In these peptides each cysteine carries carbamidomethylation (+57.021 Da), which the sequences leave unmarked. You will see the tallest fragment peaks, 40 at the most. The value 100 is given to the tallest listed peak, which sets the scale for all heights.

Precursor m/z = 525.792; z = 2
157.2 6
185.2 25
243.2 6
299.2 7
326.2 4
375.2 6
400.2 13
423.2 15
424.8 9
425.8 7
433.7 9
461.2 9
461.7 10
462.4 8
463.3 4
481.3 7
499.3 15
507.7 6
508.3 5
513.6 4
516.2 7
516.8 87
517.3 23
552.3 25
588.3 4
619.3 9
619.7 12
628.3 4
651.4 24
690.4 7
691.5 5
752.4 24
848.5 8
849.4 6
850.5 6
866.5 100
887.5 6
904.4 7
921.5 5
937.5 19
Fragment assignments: y(3) at 423.2, y(4) at 552.3, y(5) at 651.4, y(5)++ at 326.2, y(6) at 752.4, y(7) at 866.5, y(7)++ at 433.7, y(8) at 937.5, b(2) at 185.2, b(3) at 299.2, b(4) at 400.2, b(5) at 499.3, b(6) at 628.3, b(8) at 904.4, y(2)-NH3 at 243.2, y(7)-H2O at 848.5, y(7)-H2O++ at 424.8, b(5)-H2O at 481.3, b(8)-NH3 at 887.5, a(2) at 157.2, parent-H2O++ at 516.8
Match: IANTVEYIK
How sure: 99%
Could also be: none close
Modifications: none; Calculated monoisotopic mass: 1049.5757 Da; Cleavages seen: 7 of 8; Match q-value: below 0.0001; Protein match: V-type proton ATPase subunit D (AB1Y20_008742, A0AB34IR72); Protein's organism: Prymnesium parvum; Stretches of unproven order: Y7-I8

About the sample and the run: Source species: Prymnesium parvum. Sample details: strain: 12B1; material: lyophilized cell pellet; extract: tryptic peptides (urea/SDS lysate). The proteins were cleaved with trypsin. Tandem mass spectra were obtained on Orbitrap Fusion by means of CID fragmentation. Fragment tolerance: 0.5 m/z.